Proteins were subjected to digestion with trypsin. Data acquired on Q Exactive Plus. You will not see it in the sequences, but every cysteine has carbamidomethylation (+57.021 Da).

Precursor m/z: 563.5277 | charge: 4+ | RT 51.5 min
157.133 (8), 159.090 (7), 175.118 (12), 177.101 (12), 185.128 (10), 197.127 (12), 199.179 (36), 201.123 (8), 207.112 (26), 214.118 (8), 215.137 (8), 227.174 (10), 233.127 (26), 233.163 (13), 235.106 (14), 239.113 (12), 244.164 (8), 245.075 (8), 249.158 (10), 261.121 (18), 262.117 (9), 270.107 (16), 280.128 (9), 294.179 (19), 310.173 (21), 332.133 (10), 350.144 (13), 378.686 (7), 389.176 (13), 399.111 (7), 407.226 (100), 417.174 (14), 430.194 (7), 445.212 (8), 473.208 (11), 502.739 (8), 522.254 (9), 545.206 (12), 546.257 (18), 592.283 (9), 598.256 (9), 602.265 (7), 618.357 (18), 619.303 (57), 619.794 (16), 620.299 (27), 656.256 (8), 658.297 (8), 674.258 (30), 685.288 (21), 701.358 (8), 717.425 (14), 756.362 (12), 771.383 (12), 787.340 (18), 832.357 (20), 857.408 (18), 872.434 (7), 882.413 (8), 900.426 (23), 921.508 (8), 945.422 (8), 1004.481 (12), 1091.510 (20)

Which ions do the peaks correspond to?
y2 (310.173), y3 (407.226), y4 (522.254), y5 (619.303), y6 (756.362), y6++ (378.686), y7 (857.408), y8 (1004.481), y8++ (502.739), y9 (1091.510), y9++ (546.257), y10++ (619.794), b2 (227.174), b7 (771.383), b8 (900.426), b8-H2O (882.413), a2 (199.179), a8 (872.434), internal HPD (350.144), internal SFTH (473.208)

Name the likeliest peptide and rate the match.
LLKEGDDELFSFTHPDPYK (confident)

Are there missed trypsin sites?
Missed after K3; count 1.

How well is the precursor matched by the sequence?
Theory gives m/z 563.5284; the error is then -1.2 ppm.

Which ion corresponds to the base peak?
The peak at m/z 407.226 comes from y3, that is, the last 3 residues (PYK), charge 1+.